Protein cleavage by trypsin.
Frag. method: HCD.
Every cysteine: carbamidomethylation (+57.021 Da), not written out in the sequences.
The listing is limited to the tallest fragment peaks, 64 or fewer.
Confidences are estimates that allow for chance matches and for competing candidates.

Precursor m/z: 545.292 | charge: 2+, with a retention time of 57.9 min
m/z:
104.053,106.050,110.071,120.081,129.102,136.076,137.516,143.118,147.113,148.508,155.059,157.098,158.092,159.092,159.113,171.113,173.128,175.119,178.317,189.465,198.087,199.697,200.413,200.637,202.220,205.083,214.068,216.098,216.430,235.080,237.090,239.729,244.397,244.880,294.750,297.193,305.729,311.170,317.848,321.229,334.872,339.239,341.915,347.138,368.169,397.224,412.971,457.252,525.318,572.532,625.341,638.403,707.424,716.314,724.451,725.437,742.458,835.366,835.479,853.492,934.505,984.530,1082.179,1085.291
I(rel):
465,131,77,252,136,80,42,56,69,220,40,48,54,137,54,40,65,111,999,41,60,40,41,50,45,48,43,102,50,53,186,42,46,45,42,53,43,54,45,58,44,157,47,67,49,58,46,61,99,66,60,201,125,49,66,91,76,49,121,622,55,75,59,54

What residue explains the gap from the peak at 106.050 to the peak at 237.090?
The difference is 131.040, which corresponds to methionine (M), residue mass 131.040.

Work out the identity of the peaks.
106.050 y1, 237.090 y2, 339.239 b3, 525.318 b4, 638.403 b5, 725.437 b6, 853.492 b7, 984.530 b8, 347.138 y3-H2O, 321.229 b3-H2O, 707.424 b6-H2O, 835.479 b7-H2O, 397.224 internal PIW, 104.053 M immonium, 159.092 W immonium

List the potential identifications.
  KPIWLSQMS (confidence 99%)

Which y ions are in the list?
y1 and y2.

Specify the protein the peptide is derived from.
CD5 antigen-like (CD5L, O43866), residues 199 to 207.

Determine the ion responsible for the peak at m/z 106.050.
m/z 106.050 = y1; the last residue (S), charge 1+.

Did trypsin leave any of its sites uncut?
Missed sites: 0.